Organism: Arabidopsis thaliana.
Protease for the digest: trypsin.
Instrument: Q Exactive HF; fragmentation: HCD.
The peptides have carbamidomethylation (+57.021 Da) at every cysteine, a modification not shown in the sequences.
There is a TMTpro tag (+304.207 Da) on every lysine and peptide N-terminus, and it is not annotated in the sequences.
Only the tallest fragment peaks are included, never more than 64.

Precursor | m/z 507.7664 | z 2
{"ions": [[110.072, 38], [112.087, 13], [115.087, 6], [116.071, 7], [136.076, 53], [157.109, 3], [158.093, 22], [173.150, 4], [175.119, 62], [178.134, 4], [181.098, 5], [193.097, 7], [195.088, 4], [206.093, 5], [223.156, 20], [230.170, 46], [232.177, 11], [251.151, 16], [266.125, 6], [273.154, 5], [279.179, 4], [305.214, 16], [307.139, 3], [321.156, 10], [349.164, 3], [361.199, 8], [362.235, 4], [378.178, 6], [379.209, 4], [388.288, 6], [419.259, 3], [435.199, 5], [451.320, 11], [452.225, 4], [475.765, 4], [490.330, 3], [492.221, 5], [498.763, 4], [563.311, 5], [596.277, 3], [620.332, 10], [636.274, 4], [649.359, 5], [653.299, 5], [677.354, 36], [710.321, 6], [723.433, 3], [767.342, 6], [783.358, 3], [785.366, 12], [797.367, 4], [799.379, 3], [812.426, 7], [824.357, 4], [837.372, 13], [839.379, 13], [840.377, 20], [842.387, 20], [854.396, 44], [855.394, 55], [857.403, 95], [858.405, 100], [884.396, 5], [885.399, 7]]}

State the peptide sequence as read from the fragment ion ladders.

The neutral mass calculated from the precursor m/z 507.7664 and charge 2+ is 1013.518 Da.

y ladder, read from the C-terminal end, beginning with water plus a proton (19.018):
y1 175.119: +156.101 = R
y ion 452.225: +277.106 = a gap (could be N + Y, in either order)
y ion 596.277: +144.052 = a gap (could be G + S, in either order)
y ion 653.299: +57.022 = G
Taking the last y ion from MH+ leaves 361.23 = G with the terminal +304.21

Reading from the N-terminal end, the b series starts at a proton (1.007):
b1 362.235: +361.228 = G with the terminal +304.21
b2 419.259: +57.024 = G
b4 563.311: +144.052 = a gap (could be G + S, in either order)
b5 620.332: +57.021 = G
b6 677.354: +57.022 = G
Gap from the last b ion to MH+ - H2O: 319.16 = a gap (could be R + Y, in either order)

Given the precursor mass, the b ion at 677.354 and the y ion at 175.119 break bonds that are 163.06 apart: Y

From these steps alone: GG[gap 144.052]GGYR.

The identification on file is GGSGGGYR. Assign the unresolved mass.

144.052 = SG (calculated 144.053)
Calculated mass 1013.521 Da; observed 1013.518 Da.

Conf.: confident
Fragment annotation:
| m/z | ion |
|---|---|
| 112.087 | imm R-17 |
| 136.076 | imm Y |
| 157.109 | y1-18 |
| 158.093 | y1-17 |
| 175.119 | y1 |
| 305.214 | tag ion |
| 321.156 | y2-17 |
| 362.235 | b1 |
| 378.178 | y3-17 |
| 419.259 | b2 |
| 435.199 | y4-17 |
| 452.225 | y4 |
| 492.221 | y5-17 |
| 498.763 | prec-18^2 |
| 563.311 | b4 |
| 596.277 | y6 |
| 620.332 | b5 |
| 636.274 | y7-17 |
| 649.359 | a6 |
| 653.299 | y7 |
| 677.354 | b6 |